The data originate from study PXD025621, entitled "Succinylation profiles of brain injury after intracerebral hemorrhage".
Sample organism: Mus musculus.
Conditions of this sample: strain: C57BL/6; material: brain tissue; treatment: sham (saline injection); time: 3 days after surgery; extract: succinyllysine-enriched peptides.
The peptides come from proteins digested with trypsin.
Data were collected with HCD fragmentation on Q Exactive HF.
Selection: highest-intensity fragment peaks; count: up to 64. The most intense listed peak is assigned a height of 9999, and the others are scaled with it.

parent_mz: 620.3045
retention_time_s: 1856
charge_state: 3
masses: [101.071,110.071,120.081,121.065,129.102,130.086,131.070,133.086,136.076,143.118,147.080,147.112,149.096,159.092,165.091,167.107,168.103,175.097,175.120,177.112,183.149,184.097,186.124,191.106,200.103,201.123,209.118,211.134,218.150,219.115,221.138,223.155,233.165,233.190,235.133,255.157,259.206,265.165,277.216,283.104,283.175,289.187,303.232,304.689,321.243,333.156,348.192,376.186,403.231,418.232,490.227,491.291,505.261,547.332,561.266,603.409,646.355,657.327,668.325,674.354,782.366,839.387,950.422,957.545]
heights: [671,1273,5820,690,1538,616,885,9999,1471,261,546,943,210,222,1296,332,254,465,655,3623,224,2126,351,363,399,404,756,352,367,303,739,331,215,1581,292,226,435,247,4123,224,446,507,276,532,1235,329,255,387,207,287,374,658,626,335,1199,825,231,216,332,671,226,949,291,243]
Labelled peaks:
imm. F	120.081
y1-H2O	129.102
imm. Y	136.076
b4	561.266
y8	839.387
y1	147.112
imm. Q	101.071
b5	674.354
y5	505.261
y1-NH3	130.086
y3	289.187
a1	201.123
b2	376.186
b3	490.227
y2	218.150
y6	668.325
internal-FNA	333.156
y9-NH3	950.422
y4	418.232
a2	348.192
a5	646.355
y7	782.366
b5-NH3	657.327
internal-ALFA	403.231
Proposed peptide: K[Succinyl]FNALFAQGNYSEAAK, probability 99%
Modifications: succinylation on K1
Elemental formula: C84H123N21O27
Explained intensity: 33%
Bonds covered: 12 of 15
Precursor neutral mass: 1857.892 Da